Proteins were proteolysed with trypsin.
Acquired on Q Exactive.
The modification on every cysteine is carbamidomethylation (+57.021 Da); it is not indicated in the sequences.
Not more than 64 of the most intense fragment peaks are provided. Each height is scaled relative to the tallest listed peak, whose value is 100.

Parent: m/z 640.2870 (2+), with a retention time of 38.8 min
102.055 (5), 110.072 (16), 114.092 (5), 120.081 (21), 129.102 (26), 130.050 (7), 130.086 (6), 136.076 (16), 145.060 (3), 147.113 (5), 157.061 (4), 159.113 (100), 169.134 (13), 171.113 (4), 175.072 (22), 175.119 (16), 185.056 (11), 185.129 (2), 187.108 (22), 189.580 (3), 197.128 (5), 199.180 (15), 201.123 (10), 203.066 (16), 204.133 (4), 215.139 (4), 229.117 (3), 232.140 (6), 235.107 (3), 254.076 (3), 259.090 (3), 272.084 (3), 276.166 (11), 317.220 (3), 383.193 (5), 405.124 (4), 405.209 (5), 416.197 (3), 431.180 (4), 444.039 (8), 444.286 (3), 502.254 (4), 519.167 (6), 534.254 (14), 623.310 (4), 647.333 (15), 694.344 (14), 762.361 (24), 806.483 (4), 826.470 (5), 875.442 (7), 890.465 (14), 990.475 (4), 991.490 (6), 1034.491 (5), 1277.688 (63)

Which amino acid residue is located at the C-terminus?
R, that is, arginine.

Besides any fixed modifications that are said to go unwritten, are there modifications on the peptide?
The answer is no.

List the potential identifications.
DSSDLDIEETR (0.99)

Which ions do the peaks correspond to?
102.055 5 imm(E)
110.072 16 unassigned
114.092 5 unassigned
120.081 21 unassigned
129.102 26 unassigned
130.050 7 unassigned
130.086 6 unassigned
136.076 16 unassigned
145.060 3 unassigned
147.113 5 unassigned
157.061 4 unassigned
159.113 100 unassigned
169.134 13 unassigned
171.113 4 unassigned
175.072 22 a2
175.119 16 y1
185.056 11 b2-H2O
185.129 2 unassigned
187.108 22 unassigned
189.580 3 unassigned
197.128 5 unassigned
199.180 15 unassigned
201.123 10 unassigned
203.066 16 b2
204.133 4 unassigned
215.139 4 unassigned
229.117 3 unassigned
232.140 6 unassigned
235.107 3 unassigned
254.076 3 unassigned
259.090 3 unassigned
272.084 3 b3-H2O
276.166 11 y2
317.220 3 unassigned
383.193 5 unassigned
405.124 4 b4
405.209 5 y3
416.197 3 unassigned
431.180 4 internal SDLD
444.039 8 unassigned
444.286 3 unassigned
502.254 4 unassigned
519.167 6 unassigned
534.254 14 y4
623.310 4 unassigned
647.333 15 y5
694.344 14 unassigned
762.361 24 y6
806.483 4 unassigned
826.470 5 unassigned
875.442 7 y7
890.465 14 unassigned
990.475 4 y8
991.490 6 unassigned
1034.491 5 unassigned
1277.688 63 unassigned

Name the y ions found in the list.
y1, y2, y3, y4, y5, y6, y7 and y8.

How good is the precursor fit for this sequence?
The theoretical m/z is 640.2861, which gives an error of +1.5 ppm.